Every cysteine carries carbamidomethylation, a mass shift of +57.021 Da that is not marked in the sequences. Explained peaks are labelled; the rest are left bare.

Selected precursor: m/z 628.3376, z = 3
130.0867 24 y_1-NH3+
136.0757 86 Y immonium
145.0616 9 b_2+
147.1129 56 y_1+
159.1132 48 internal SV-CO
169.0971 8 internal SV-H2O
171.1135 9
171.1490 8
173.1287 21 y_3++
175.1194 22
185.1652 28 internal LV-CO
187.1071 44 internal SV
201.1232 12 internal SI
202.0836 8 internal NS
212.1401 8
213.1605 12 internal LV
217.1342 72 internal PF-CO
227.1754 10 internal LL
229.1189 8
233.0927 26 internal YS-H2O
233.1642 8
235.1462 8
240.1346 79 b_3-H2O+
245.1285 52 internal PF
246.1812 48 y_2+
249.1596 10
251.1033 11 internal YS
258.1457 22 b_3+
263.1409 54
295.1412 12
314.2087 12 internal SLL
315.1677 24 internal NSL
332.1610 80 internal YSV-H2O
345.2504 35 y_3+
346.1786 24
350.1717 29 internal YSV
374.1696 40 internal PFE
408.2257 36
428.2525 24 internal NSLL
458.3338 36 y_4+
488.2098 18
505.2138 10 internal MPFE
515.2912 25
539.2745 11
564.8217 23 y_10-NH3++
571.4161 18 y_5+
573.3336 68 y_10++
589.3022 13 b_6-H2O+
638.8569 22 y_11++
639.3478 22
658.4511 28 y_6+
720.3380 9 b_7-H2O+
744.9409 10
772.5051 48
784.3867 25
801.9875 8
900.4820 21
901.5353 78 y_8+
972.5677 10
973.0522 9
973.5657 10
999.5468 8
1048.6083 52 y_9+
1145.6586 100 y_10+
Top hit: GSIYSVMPFENSLLVVK
Assignment confidence: 99%
Modified residues: none
Elemental formula: C87H139N19O25S
Precursor error: -0.0 ppm
Intensity explained: 76%
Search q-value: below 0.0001
Protein: 5'-nucleotidase family protein (MXAN_2470, Q1D9I3)
Species: Myxococcus xanthus
Order not shown by the fragments: G1-S2, Y4-V6, E10-N11

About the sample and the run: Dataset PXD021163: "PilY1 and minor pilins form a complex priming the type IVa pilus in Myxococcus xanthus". Species of origin: Myxococcus xanthus DK 1622. Sample conditions: strain: DK1622 derivative. Digestion protease: trypsin. Instrument | Q Exactive.